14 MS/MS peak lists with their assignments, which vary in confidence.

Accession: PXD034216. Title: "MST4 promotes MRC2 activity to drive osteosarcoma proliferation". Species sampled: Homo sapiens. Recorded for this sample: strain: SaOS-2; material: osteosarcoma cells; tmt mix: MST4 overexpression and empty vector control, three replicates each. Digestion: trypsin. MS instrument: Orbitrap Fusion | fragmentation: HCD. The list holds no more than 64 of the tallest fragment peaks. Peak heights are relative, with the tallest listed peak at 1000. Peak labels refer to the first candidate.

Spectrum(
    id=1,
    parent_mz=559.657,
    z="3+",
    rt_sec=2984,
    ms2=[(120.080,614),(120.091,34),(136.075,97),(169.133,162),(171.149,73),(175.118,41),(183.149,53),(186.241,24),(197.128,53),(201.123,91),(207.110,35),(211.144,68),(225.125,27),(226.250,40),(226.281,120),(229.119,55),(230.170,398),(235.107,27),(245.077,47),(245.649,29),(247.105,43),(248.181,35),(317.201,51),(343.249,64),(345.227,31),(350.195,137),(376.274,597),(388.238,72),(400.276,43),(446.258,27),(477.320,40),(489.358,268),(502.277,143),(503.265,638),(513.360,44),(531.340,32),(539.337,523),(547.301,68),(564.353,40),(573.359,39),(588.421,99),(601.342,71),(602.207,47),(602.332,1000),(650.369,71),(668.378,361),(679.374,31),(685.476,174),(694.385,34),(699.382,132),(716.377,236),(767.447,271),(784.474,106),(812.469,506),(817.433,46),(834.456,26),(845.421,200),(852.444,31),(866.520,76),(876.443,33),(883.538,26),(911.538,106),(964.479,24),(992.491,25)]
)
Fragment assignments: 376.274: y1 +K[TMT6plex], 489.358: y2 +L, 588.421: y3 +V, 685.476: y4 +P, 317.201: b1 +[TMT6plex]-S, 388.238: b2 +A, 503.265: b3 +N[Deamidated], 602.332: b4 +V, 716.377: b5 +N, 845.421: b6 +E, 992.491: b7 +F, 169.133: int(PV-CO), 197.128: int(PV), 120.080: imm(F), 230.170: cleaved tag
Best hit: [TMT6plex]-SAN[Deamidated]VNEFPVLK[TMT6plex] (confident)
Monoisotopic mass: 1675.9551 Da | Share of listed intensity explained: 52% | Order taken from the database: none

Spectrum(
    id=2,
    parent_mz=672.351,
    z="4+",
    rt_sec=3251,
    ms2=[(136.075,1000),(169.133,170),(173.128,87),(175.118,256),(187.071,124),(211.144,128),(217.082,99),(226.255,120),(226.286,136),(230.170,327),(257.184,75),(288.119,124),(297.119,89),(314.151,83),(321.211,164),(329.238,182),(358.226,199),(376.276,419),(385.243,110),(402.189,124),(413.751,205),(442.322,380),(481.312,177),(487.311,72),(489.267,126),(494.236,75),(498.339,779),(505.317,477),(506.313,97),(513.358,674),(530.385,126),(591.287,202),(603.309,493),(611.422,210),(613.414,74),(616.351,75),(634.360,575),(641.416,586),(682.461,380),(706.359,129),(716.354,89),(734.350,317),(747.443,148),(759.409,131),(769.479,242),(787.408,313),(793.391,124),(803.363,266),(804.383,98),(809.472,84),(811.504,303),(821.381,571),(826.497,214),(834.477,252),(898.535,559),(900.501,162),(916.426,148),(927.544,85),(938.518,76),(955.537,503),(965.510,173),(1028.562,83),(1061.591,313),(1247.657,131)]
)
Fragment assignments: 376.276: y1 +K[TMT6plex], 505.317: y2 +E, 634.360: y3 +E, 747.443: y4 +I, 834.477: y5 +S, 965.510: y6 +M, 358.226: b1 +[TMT6plex]-Q, 489.267: b2 +M, 603.309: b3 +N, 734.350: b4 +M, 821.381: b5 +S, 487.311: y2-H2O, 616.351: y3-H2O, 706.359: a4, 793.391: a5, 494.236: int(PPGNAG), 230.170: cleaved tag
Best hit: [TMT6plex]-QMNMSPPPGNAGPVIMSIEEK[TMT6plex] isolated at M+1 (confident)
Monoisotopic mass: 2684.3742 Da | Share of listed intensity explained: 30% | Order taken from the database: P6-I15

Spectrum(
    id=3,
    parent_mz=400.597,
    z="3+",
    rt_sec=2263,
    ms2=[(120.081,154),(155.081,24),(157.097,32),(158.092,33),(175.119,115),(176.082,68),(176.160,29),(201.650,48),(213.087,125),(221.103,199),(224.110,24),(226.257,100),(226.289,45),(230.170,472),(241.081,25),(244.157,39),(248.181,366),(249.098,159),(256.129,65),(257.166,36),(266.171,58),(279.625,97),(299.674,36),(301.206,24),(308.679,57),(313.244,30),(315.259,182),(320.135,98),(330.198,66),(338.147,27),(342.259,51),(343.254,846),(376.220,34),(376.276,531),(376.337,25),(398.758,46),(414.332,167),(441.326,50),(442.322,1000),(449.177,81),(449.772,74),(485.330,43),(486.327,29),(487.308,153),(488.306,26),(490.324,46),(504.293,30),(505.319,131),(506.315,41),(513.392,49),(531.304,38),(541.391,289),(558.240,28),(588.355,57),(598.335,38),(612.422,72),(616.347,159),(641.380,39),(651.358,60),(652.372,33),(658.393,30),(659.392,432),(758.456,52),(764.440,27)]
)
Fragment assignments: 376.276: y1 +K[TMT6plex], 505.319: y2 +E, 588.355: y3 +T[Dehydrated], 659.392: y4 +A, 330.198: y4++, 758.456: y5 +V, 343.254: b1 +[TMT6plex]-L, 442.322: b2 +V, 541.391: b3 +V, 612.422: b4 +A, 487.308: y2-H2O, 244.157: y2-H2O++, 641.380: y4-H2O, 315.259: a1, 414.332: a2, 513.392: a3, 155.081: int(AT[Dehydrated]), 213.087: int(T[Dehydrated]E), 230.170: cleaved tag
Best hit: [TMT6plex]-LVVAT[Dehydrated]EK[TMT6plex] (fairly confident)
Monoisotopic mass: 1198.7691 Da | Share of listed intensity explained: 62% | Order taken from the database: none

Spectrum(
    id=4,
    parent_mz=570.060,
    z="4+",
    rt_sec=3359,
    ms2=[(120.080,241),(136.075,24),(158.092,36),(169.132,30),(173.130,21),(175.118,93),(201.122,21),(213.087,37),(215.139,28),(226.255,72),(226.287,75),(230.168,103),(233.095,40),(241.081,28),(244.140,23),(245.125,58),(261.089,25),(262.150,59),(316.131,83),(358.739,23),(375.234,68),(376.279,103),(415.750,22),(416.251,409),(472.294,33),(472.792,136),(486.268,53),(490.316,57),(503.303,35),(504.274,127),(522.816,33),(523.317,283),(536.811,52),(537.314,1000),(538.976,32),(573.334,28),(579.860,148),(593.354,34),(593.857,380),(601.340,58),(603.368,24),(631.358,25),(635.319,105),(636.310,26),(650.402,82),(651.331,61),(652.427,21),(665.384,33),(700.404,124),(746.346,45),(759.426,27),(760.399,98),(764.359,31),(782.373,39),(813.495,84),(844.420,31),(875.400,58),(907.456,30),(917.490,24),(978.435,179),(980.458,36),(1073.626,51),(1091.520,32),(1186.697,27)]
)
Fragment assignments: 175.118: y1 +R, 262.150: y2 +S, 375.234: y3 +I, 504.274: y4 +E, 635.319: y5 +M, 764.359: y6 +E, 978.435: y8 +MT[Dehydrated], 1091.520: y9 +I, 358.739: b2++ +[TMT6plex]-K[TMT6plex]E, 416.251: b3++ +D, 472.792: b4++ +L, 1073.626: b5 +E, 537.314: b5++, 1186.697: b6 +L, 593.857: b6++, 650.402: b7++ +I, 158.092: y1-NH3, 244.140: y2-H2O, 245.125: y2-NH3, 486.268: y4-H2O, 746.346: y6-H2O, 173.130: int(IS-CO), 201.122: int(IS), 213.087: int(T[Dehydrated]E), 233.095: int(EM-CO), 261.089: int(EM), 230.168: cleaved tag
Best hit: [TMT6plex]-K[TMT6plex]EDLELIMT[Dehydrated]EMEISR (fairly confident) / [TMT6plex]-K[TMT6plex]EDLELIMTE[Dehydrated]MEISR (doubtful)
Localization is not certain.
Monoisotopic mass: 2276.2162 Da | Share of listed intensity explained: 59% | Order taken from the database: K1-E2, M8-T9

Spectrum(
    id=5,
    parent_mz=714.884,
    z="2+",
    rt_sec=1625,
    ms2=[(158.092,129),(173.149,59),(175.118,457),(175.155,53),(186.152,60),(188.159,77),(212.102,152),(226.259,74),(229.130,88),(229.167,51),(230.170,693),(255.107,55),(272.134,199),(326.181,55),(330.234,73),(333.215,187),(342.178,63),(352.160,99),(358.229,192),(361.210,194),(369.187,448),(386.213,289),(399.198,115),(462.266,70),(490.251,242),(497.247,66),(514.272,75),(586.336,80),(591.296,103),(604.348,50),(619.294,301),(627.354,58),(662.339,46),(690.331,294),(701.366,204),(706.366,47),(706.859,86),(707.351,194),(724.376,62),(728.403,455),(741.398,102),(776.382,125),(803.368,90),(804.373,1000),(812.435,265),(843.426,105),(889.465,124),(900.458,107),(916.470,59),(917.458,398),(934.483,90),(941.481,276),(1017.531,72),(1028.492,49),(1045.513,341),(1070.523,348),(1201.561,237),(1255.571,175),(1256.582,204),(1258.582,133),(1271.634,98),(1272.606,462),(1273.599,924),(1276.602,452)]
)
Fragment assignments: 175.118: y1 +R, 728.403: y8, 843.426: y9 +N[Deamidated], 358.229: b1 +[TMT6plex]-Q, 586.336: b3 +VE, 701.366: b4 +N[Deamidated], 900.458: b7 +AGA, 158.092: y1-NH3, 342.178: y3-NH3, 399.198: y4-NH3, 330.234: a1, 706.366: p-NH3++, 230.170: cleaved tag
Best hit: [TMT6plex]-QVEN[Deamidated]AGAIGPSR (leaning)

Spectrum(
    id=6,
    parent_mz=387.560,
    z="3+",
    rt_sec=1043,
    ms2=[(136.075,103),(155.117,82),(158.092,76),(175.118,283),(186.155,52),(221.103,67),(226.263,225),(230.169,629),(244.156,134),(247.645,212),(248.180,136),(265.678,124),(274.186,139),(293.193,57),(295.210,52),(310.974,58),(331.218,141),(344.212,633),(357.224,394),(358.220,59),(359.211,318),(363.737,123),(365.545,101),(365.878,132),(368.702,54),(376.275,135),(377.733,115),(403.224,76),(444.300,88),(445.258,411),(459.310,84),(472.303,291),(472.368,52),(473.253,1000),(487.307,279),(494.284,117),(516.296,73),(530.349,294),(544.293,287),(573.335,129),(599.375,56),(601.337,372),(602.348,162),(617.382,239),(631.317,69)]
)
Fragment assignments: 376.275: y1 +K[TMT6plex], 459.310: y2 +T[Dehydrated], 530.349: y3 +A, 265.678: y3++, 617.382: y4 +S, 344.212: b1 +[TMT6plex]-N, 473.253: b2 +E, 544.293: b3 +A, 631.317: b4 +S, 599.375: y4-H2O, 445.258: a2, 516.296: a3, 230.169: cleaved tag
Best hit: [TMT6plex]-NEASAT[Dehydrated]K[TMT6plex] (fairly confident)
Monoisotopic mass: 1159.6603 Da | Share of listed intensity explained: 46% | Order taken from the database: none

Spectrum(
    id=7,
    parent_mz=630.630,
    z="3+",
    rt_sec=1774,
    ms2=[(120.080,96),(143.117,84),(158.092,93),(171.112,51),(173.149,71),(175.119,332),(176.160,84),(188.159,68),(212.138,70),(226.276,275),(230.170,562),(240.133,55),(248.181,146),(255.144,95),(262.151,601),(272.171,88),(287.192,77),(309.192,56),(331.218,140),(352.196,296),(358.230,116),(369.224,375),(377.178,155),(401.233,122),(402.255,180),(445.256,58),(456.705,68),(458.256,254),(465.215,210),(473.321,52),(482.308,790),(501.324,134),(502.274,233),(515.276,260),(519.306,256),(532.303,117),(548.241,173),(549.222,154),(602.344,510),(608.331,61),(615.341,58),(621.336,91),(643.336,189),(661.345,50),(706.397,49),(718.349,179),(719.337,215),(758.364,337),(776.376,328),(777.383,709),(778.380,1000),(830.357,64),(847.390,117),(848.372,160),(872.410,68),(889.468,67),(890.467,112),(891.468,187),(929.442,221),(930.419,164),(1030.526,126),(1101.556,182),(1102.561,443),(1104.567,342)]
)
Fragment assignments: 175.119: y1 +R, 262.151: y2 +S, 377.178: y3 +D, 549.222: y5 +GN[Deamidated], 719.337: y7 +GL, 848.372: y8 +E, 287.192: b1 +[TMT6plex]-G, 401.233: b3 +GG, 458.256: b4 +G, 515.276: b5 +G, 643.336: b6 +Q, 758.364: b7 +D, 872.410: b8 +N, 158.092: y1-NH3, 830.357: y8-H2O, 615.341: a6, 230.170: cleaved tag
Best hit: [TMT6plex]-GGGGGQDNGLEGLGN[Deamidated]DSR (fairly confident)
Monoisotopic mass: 1888.8714 Da | Share of listed intensity explained: 28% | Order taken from the database: G9-L10, G12-L13, G14-N15

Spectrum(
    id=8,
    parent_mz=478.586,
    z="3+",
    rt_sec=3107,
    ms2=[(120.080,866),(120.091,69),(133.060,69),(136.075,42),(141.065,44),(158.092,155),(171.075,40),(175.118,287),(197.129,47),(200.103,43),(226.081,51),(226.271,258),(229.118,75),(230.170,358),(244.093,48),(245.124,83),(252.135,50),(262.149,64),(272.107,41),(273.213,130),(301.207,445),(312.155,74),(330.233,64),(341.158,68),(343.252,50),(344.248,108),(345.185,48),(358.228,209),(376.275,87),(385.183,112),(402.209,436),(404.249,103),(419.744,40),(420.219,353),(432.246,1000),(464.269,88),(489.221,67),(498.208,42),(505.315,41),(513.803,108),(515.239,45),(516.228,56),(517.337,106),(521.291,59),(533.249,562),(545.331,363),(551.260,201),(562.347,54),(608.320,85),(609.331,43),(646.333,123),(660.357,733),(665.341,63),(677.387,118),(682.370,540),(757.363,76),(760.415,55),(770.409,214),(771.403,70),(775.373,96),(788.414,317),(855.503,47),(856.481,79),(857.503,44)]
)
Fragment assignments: no ion series assigned
Best hit: none found

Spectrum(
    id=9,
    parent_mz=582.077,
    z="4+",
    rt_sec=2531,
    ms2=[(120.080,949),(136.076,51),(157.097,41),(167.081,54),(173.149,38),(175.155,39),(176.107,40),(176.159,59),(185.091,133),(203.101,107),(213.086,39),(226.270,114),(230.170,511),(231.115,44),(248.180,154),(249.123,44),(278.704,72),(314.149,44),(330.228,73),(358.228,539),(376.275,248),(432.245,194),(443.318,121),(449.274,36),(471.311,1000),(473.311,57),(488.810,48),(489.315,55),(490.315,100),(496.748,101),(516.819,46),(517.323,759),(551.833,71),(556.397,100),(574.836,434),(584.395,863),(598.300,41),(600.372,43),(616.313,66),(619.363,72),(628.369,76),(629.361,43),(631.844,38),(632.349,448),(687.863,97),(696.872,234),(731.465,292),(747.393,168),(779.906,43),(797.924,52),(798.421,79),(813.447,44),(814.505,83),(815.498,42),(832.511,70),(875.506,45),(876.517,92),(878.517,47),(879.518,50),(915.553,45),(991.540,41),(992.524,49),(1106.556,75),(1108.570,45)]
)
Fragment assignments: 376.275: y1 +K[TMT6plex], 490.315: y2 +N, 619.363: y3 +E, 488.810: y4++ +K[TMT6plex], 517.323: y5++ +G, 574.836: y6++ +N[Deamidated], 632.349: y7++ +D, 696.872: y8++ +E, 747.393: y9++ +T, 797.924: y10++ +T, 358.228: b1 +[TMT6plex]-Q, 471.311: b2 +L, 584.395: b3 +I, 731.465: b4 +F, 832.511: b5 +T, 687.863: y8-H2O++, 814.505: b5-H2O, 915.553: b6-H2O, 443.318: a2, 556.397: a3, 185.091: int(TT-H2O), 203.101: int(TT), 249.123: int(FT), 120.080: imm(F), 230.170: cleaved tag, 489.315: y4++ isotope, 798.421: y10++ isotope
Best hit: [TMT6plex]-QLIFTTEDN[Deamidated]GK[TMT6plex]ENK[TMT6plex] (confident)
Monoisotopic mass: 2324.2832 Da | Share of listed intensity explained: 77% | Order taken from the database: none

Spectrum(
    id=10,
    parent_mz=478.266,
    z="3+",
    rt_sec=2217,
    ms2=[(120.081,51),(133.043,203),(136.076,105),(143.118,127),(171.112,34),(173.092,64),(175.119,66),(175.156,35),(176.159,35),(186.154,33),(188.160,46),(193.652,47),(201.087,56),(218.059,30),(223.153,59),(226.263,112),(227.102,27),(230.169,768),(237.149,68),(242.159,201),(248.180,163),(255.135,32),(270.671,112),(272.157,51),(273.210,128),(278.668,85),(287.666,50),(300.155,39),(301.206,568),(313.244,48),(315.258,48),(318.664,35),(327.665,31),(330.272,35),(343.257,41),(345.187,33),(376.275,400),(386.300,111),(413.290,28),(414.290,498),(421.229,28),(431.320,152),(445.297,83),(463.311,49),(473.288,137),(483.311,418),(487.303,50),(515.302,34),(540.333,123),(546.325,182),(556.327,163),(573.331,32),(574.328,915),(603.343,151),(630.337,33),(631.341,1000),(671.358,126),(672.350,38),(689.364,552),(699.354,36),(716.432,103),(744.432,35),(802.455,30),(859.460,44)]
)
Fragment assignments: 376.275: y1 +K[TMT6plex], 445.297: y2 +S[Dehydrated], 223.153: y2++, 689.364: y4 +DE, 345.187: y4++, 802.455: y5 +L, 301.206: b1 +[TMT6plex]-A, 414.290: b2 +L, 574.328: b3 +C[Carbamidomethyl], 631.341: b4 +G, 744.432: b5 +L, 859.460: b6 +D, 556.327: y3-H2O, 278.668: y3-H2O++, 671.358: y4-H2O, 672.350: y4-NH3, 421.229: y6-H2O++, 273.210: a1, 386.300: a2, 546.325: a3, 716.432: a5, 143.118: int(GL-CO), 171.112: int(GL), 218.059: int(C[Carbamidomethyl]G), 133.043: imm(C(cam)), 230.169: cleaved tag
Best hit: [TMT6plex]-ALC[Carbamidomethyl]GLDES[Dehydrated]K[TMT6plex] (tentative) / [TMT6plex]-ALC[Carbamidomethyl]GLDE[Dehydrated]SK[TMT6plex] (doubtful)
Localization is not certain.

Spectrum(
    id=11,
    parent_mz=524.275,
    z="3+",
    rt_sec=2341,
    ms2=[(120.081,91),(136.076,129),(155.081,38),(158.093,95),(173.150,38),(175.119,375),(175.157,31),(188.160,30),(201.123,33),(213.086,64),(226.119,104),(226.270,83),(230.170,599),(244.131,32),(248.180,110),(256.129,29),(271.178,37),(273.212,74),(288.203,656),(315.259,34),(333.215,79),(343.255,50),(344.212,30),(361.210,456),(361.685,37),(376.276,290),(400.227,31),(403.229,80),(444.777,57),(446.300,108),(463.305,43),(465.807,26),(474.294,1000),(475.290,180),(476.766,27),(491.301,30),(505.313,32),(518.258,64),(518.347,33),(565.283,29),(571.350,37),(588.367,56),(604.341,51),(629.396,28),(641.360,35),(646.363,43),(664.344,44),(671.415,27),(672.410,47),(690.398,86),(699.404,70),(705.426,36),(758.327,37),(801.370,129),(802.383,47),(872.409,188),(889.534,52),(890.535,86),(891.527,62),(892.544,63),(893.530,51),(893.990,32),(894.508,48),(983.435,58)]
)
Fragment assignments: 175.119: y1 +R, 288.203: y2 +I, 403.229: y3 +D, 518.258: y4 +D, 801.370: y7 +AT[Dehydrated]E, 872.409: y8 +A, 361.210: b1 +[TMT6plex]-M, 474.294: b2 +L, 571.350: b3 +P, 699.404: b4 +Q, 158.093: y1-NH3, 271.178: y2-NH3, 983.435: y9-NH3, 333.215: a1, 446.300: a2, 671.415: a4, 155.081: int(AT[Dehydrated]), 213.086: int(T[Dehydrated]E), 226.119: int(PQ), 230.170: cleaved tag
Best hit: [TMT6plex]-MLPQAAT[Dehydrated]EDDIR (leaning) / [TMT6plex]-MLPQAATE[Dehydrated]DDIR (doubtful)
Localization is not certain.

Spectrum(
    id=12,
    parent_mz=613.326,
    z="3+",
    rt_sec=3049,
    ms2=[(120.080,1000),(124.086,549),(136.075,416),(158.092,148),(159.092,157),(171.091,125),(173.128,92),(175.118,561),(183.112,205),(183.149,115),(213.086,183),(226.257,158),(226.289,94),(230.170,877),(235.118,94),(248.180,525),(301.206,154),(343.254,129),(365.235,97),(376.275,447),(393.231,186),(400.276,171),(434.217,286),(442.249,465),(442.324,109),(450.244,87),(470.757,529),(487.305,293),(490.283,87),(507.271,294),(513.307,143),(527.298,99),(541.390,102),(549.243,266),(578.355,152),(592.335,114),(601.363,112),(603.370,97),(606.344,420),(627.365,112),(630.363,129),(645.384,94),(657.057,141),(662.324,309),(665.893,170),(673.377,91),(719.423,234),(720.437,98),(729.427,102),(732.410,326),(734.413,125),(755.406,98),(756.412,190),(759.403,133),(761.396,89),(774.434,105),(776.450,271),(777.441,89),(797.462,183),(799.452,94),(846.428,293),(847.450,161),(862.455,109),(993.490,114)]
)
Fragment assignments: 175.118: y1 +R, 434.217: y3 +QM, 549.243: y4 +N[Deamidated], 662.324: y5 +L, 761.396: y6 +V, 393.231: b1 +[TMT6plex]-Y, 507.271: b2 +N, 606.344: b3 +V, 719.423: b4 +L, 776.450: b5 +G, 158.092: y1-NH3, 365.235: a1, 578.355: a3, 136.075: imm(Y), 230.170: cleaved tag
Best hit: [TMT6plex]-YNVLGAETVLN[Deamidated]QMR (confident)
Monoisotopic mass: 1836.9607 Da | Share of listed intensity explained: 33% | Order taken from the database: A6-T8, Q12-M13

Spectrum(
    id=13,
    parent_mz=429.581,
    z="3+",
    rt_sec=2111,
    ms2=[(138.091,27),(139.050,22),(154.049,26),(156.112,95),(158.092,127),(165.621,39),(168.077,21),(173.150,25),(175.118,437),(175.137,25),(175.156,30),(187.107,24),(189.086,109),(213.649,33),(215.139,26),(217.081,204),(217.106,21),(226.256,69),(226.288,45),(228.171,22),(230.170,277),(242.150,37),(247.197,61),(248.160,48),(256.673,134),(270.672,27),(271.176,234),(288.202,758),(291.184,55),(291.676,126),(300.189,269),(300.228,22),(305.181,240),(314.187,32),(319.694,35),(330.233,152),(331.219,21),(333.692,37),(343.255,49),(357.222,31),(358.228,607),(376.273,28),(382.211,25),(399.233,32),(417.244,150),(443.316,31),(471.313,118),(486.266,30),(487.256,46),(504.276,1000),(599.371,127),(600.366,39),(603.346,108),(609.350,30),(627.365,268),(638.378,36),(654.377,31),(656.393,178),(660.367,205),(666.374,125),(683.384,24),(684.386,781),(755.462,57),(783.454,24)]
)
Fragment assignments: 175.118: y1 +R, 288.202: y2 +I, 417.244: y3 +E, 504.276: y4 +S, 603.346: y5 +V, 660.367: y6 +G, 358.228: b1 +[TMT6plex]-Q, 471.313: b2 +L, 627.365: b4 +S[Dehydrated]S, 684.386: b5 +G, 783.454: b6 +V, 158.092: y1-NH3, 271.176: y2-NH3, 399.233: y3-H2O, 486.266: y4-H2O, 609.350: b4-H2O, 666.374: b5-H2O, 330.233: a1, 443.316: a2, 599.371: a4, 656.393: a5, 755.462: a6, 187.107: int(VS), 189.086: int(SE-CO), 217.081: int(SE), 230.170: cleaved tag
Best hit: [TMT6plex]-QLS[Dehydrated]SGVSEIR (leaning) / [TMT6plex]-QLSS[Dehydrated]GVSEIR (doubtful)
Localization is not certain.

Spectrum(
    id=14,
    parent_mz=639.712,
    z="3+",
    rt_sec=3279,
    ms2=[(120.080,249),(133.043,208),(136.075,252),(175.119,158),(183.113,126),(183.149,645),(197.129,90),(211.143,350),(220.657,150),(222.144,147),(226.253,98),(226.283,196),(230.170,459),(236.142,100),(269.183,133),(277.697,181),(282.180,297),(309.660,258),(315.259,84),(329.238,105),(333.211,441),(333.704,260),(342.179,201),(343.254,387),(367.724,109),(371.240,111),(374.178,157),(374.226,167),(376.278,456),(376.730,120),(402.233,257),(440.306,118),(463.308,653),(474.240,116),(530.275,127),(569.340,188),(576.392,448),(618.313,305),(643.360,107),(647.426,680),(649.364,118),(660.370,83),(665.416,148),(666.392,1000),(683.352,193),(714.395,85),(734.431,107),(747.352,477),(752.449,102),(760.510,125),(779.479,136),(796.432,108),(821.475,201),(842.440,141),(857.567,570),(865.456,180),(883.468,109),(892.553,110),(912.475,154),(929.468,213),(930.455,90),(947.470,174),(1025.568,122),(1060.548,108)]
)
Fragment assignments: 376.278: y1 +K[TMT6plex], 463.308: y2 +S, 576.392: y3 +L, 647.426: y4 +A, 760.510: y5 +I, 857.567: y6 +P, 374.226: b2 +[TMT6plex]-GS, 618.313: b4 +PM[Oxidation], 747.352: b5 +E, 947.470: b7 +IS, 1060.548: b8 +L, 683.352: b5-CH4SO, 842.440: b6-H2O, 883.468: b7-CH4SO, 929.468: b7-H2O, 282.180: int(PIA), 230.170: cleaved tag
Best hit: [TMT6plex]-GSPM[Oxidation]EISLPIALSK[TMT6plex] (tentative) / [TMT6plex]-LPPQSC[Carbamidomethyl]LLLPPTPVR (doubtful)